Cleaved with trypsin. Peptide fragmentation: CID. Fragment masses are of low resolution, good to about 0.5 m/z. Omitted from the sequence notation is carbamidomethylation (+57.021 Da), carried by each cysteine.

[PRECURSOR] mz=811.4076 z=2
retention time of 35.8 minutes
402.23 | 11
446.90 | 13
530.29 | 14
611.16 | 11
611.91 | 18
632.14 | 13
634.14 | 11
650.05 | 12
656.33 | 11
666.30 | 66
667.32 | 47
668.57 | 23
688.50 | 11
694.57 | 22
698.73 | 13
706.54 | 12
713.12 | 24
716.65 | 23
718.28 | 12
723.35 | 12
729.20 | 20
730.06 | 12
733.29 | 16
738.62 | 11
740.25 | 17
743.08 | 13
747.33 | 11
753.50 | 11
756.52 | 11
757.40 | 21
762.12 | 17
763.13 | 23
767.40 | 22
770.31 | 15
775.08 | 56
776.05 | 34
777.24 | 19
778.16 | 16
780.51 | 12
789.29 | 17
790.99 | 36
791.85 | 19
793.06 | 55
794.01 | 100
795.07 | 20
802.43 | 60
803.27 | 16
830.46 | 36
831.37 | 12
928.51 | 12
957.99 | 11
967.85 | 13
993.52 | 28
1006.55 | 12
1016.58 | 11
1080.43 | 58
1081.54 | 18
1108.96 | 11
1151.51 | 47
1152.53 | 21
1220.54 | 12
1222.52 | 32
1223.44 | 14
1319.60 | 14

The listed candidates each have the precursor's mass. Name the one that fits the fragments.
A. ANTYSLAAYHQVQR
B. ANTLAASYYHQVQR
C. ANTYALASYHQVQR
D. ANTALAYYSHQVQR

Option B.

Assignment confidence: 99%
Assigned peaks: 802.43: precursor-H2O++; 1080.43: y8; 1151.51: y9; 830.46: y6; 1222.52: y10; 993.52: y7; 1152.53: y9 M+1; 611.91: y10++; 1081.54: y8 M+1; 1223.44: y10 M+1; 1319.60: b12; 530.29: y4; 1220.54: b11; 831.37: y6 M+1; 402.23: y3